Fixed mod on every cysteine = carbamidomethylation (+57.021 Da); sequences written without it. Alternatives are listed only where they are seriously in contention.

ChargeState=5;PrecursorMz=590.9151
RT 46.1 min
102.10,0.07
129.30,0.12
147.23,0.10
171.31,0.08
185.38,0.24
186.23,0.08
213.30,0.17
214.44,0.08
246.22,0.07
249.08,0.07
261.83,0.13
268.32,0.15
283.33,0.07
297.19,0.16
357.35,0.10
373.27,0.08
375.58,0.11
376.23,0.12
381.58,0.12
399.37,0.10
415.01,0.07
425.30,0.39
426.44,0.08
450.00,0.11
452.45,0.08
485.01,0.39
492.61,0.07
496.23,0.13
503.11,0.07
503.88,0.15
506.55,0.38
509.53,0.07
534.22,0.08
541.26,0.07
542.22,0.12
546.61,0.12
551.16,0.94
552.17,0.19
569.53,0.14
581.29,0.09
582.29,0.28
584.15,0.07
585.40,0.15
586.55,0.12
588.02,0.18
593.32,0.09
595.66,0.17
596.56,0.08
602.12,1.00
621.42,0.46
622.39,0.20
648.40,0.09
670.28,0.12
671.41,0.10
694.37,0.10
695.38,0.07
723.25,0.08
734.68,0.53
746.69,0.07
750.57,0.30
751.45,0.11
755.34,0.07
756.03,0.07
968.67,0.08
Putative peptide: KPGAAPVEPSTLPPVSQSLHTPHSPYQK 90%
Molecular formula: C133H208N36O40 | Calculated monoisotopic mass: 2949.5349 Da | Error: +1.4 ppm | Share of listed intensity explained: 35% | Protein match: Isoform 2 of C-terminal-binding protein 2 (Ctbp2, P56546-2) | Taxon: Mus musculus | Neutral mass: 2949.539 Da
Peak assignments: 147.23 [y1], 213.30 [b5++], 261.83 [b6++], 268.32 [y4++], 283.33 [b3], 425.30 [b5], 426.44 [b5 M+1], 569.53 [y15+++], 602.12 [y16+++], 621.42 [b7], 734.68 [y20+++], 750.57 [b8], 751.45 [b8 M+1], 755.34 [y13++]

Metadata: The study's record names Homo sapiens and Mus musculus. Conditions of this sample: genotype: Abca4-/-Rdh8-/- double knockout; material: retina. Proteins were proteolysed with trypsin. Data were collected with HCD fragmentation on Orbitrap Fusion Lumos. Fragment tolerance: 0.5 m/z.